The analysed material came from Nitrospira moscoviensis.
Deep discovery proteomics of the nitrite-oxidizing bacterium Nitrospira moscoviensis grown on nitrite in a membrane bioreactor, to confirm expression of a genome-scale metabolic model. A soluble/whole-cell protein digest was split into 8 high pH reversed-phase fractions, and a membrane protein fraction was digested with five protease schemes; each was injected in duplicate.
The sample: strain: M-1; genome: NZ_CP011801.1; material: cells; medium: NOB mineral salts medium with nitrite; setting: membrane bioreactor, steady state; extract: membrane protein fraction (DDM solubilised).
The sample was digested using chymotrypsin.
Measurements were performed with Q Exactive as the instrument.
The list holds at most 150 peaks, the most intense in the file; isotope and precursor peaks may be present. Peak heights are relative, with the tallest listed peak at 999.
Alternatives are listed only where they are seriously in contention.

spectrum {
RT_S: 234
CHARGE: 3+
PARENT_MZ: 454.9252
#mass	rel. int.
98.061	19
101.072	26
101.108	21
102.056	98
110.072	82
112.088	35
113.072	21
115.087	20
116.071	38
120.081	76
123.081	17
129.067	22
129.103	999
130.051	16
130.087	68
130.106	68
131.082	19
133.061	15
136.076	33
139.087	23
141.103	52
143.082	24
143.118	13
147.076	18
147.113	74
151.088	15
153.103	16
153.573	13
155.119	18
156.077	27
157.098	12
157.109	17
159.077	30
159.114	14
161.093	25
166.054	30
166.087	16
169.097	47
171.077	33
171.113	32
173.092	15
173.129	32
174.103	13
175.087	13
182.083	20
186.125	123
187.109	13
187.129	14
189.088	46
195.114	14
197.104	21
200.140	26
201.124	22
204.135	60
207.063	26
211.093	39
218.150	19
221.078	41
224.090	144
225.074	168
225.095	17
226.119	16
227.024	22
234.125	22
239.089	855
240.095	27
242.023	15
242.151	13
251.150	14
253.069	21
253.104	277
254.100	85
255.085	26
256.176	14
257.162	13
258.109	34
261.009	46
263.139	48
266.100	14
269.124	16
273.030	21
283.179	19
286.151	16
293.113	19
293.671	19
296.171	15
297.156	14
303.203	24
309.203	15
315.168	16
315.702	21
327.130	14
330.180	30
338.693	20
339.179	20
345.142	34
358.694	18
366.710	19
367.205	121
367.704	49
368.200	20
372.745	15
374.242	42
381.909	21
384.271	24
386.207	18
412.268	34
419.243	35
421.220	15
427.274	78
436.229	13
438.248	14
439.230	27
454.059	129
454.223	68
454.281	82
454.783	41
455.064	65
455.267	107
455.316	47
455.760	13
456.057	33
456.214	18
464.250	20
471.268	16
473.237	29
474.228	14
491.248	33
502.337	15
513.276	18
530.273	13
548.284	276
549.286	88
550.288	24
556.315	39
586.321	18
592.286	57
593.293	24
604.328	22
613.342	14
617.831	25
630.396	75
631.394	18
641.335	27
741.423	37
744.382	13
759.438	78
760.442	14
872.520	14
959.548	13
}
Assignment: KSTSSIEGAKAVGK
How sure: strong, 90%
PTMs: none; Formula: C57H103N17O21; Monoisotopic mass: 1361.7514 Da; Mass error: +1.7 ppm; Explained intensity: 28%; Bond coverage: 9 of 13; Protein match: Large ribosomal subunit protein uL18 (rplR, A0A0K2G9N2); Observed mass: 1361.754 Da; Specificity: one end was not made by the enzyme
Annotation: 101.108 is a1 | 102.056 is imm E | 129.103 is y1-H2O | 130.087 is y1-NH3 | 130.106 is y1-H2O iso1 | 147.113 is y1 | 186.125 is y2-H2O | 187.109 is y2-NH3 | 187.129 is y2-H2O iso1 | 204.135 is y2 | 303.203 is y3 | 315.702 is y7++ | 374.242 is y4 | 386.207 is b4-H2O | 473.237 is b5-H2O | 491.248 is b5 | 502.337 is y5 | 586.321 is b6-H2O | 604.328 is b6 | 630.396 is y7 | 631.394 is y7 iso1 | 741.423 is y8-H2O | 759.438 is y8 | 760.442 is y8 iso1 | 872.520 is y9 | 959.548 is y10